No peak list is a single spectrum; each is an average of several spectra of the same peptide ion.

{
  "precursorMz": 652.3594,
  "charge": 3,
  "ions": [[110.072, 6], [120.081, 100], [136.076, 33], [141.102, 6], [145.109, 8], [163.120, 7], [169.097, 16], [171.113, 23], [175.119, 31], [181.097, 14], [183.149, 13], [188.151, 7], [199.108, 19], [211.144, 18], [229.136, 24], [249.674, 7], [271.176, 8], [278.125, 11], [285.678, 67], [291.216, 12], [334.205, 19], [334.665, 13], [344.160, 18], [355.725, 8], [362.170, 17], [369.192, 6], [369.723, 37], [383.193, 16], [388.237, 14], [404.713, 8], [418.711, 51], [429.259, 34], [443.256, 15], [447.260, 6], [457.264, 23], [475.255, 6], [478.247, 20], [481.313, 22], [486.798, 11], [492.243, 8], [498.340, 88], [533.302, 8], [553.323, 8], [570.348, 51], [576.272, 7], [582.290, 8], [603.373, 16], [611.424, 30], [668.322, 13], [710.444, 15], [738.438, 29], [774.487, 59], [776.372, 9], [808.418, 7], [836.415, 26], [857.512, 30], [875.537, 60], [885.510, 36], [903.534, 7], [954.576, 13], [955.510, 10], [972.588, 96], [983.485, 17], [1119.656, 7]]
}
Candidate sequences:
1) [+144.1021]-SRS[+79.9663]LPAFPTYLPLIR | 0.80
2) [+144.1021]-S[+79.9663]RSLPAFPTYLPLIR | 0.15
Positional isomers that this scan does not fully resolve.
Protein match: Lysosomal-trafficking regulator (Lyst, P97412); Position in protein: 2097-2111; Taxon: Mus musculus
Fragment matches for the first candidate: 120.08 = immonium F | 972.59 = y8 | 498.34 = y4 | 285.68 = b4-H3PO4++ | 875.54 = y7 | 774.49 = y6 | 570.35 = b4-H3PO4 | 418.71 = b6++ | 369.72 = b6-H3PO4++ | 885.51 = b7-H3PO4 | 136.08 = immonium Y | 175.12 = y1 | 611.42 = y5 | 738.44 = b6-H3PO4 | 836.42 = b6 | 229.14 = b3-H3PO4++ | 457.26 = b3-H3PO4 | 171.11 = int(PT-CO) | 481.31 = y4-NH3 | 199.11 = int(PT) | 334.21 = b5-H3PO4++ | 211.14 = int(LP) | 344.16 = int(PTY-H2O) | 983.49 = b7 | 362.17 = int(PTY) | 383.19 = b5++ | 169.10 = int(PA) | 443.26 = b7-H3PO4++ | 181.10 = int(PT-H2O) | 183.15 = int(LP-CO) | 668.32 = b4 | 954.58 = y8-H2O | 334.67 = b4++ | 278.13 = b3++ | 486.80 = y8++ | 145.11 = tag ion | 271.18 = y2-NH3 | 492.24 = b7++ | 582.29 = b9-H2O++ | 1119.66 = y9 | 808.42 = a6 | 249.67 = y4++ | 141.10 = int(PA-CO) | 475.26 = int(PTYL)

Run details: Sample source (organism): Mus musculus. The fragmentation method was HCD.